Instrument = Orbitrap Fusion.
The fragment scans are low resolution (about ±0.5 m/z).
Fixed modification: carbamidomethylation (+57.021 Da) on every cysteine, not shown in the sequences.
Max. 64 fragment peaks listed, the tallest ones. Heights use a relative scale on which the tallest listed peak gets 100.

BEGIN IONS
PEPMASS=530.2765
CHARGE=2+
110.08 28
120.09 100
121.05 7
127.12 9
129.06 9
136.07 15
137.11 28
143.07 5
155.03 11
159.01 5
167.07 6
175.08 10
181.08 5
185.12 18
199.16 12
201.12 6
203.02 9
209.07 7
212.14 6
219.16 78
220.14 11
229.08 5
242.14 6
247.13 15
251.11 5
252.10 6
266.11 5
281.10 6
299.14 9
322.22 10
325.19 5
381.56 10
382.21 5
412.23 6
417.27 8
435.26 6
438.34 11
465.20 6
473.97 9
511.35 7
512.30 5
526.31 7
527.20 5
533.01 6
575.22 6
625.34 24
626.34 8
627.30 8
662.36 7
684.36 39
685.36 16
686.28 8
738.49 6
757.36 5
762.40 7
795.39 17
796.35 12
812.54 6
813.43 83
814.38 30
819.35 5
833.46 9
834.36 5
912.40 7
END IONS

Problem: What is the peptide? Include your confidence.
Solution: FVEGTNINR(+10)
Confidence: 99%

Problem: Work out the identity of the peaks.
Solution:
167.07	y1-H2O
185.12	y1
219.16	a2
229.08	b2-H2O
247.13	b2
281.10	y2-H2O
299.14	y2
412.23	y3
526.31	y4
627.30	y5
684.36	y6
685.36	y6 13C
795.39	y7-H2O
813.43	y7
814.38	y7 13C
912.40	y8

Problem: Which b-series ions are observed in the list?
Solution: b2.

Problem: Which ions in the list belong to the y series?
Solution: y1, y2, y3, y4, y5, y6, y7 and y8.